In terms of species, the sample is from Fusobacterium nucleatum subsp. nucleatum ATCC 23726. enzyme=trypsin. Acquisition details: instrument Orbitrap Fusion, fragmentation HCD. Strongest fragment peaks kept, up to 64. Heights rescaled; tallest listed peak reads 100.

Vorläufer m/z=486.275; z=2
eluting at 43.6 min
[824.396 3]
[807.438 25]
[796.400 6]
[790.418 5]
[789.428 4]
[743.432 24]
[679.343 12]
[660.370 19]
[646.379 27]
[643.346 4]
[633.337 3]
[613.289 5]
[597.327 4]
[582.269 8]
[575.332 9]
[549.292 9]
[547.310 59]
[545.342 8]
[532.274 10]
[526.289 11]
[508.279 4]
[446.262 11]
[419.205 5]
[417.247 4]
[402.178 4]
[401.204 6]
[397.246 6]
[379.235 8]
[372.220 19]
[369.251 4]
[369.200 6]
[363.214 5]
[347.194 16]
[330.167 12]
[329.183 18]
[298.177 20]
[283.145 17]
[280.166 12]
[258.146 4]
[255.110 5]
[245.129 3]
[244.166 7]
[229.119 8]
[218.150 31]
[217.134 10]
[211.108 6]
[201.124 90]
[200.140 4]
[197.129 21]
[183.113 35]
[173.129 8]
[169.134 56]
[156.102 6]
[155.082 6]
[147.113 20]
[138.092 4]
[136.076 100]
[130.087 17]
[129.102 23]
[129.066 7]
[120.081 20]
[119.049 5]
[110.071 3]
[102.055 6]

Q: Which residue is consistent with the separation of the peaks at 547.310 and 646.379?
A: A residue mass of 99.068, that of valine (V), matches the observed gap of 99.069.

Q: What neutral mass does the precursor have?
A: Applying (m/z − 1.00728) × 2 yields 970.535 Da.

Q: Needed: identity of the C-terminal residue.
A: Lysine (K).

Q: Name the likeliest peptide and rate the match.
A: EVPVTVEAK
ID confidence: 99%

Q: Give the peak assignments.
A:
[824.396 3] unknown
[807.438 25] unknown
[796.400 6] unknown
[790.418 5] unknown
[789.428 4] unknown
[743.432 24] y7+
[679.343 12] unknown
[660.370 19] unknown
[646.379 27] y6+
[643.346 4] unknown
[633.337 3] unknown
[613.289 5] unknown
[597.327 4] internal PVTVEA
[582.269 8] unknown
[575.332 9] unknown
[549.292 9] unknown
[547.310 59] y5+
[545.342 8] unknown
[532.274 10] unknown
[526.289 11] b5+
[508.279 4] b5-H2O+
[446.262 11] y4+
[419.205 5] unknown
[417.247 4] unknown
[402.178 4] unknown
[401.204 6] internal TVEA
[397.246 6] internal VPVT
[379.235 8] unknown
[372.220 19] y7++
[369.251 4] unknown
[369.200 6] unknown
[363.214 5] y7-H2O++
[347.194 16] y3+
[330.167 12] y3-NH3+
[329.183 18] y3-H2O+
[298.177 20] a3+
[283.145 17] unknown
[280.166 12] unknown
[258.146 4] unknown
[255.110 5] unknown
[245.129 3] unknown
[244.166 7] unknown
[229.119 8] b2+
[218.150 31] y2+
[217.134 10] unknown
[211.108 6] b2-H2O+
[201.124 90] a2+
[200.140 4] y2-H2O+
[197.129 21] internal VP
[183.113 35] unknown
[173.129 8] unknown
[169.134 56] internal VP-CO
[156.102 6] unknown
[155.082 6] unknown
[147.113 20] y1+
[138.092 4] unknown
[136.076 100] unknown
[130.087 17] y1-NH3+
[129.102 23] y1-H2O+
[129.066 7] unknown
[120.081 20] unknown
[119.049 5] unknown
[110.071 3] unknown
[102.055 6] a1+
Probable second peptide in the scan: YFDRLEK, charge 2, m/z 485.75; its peaks: 545.342 = y4+, 582.269 = b4+, 660.370 = y5+, 807.438 = y6+, 824.396 = b6+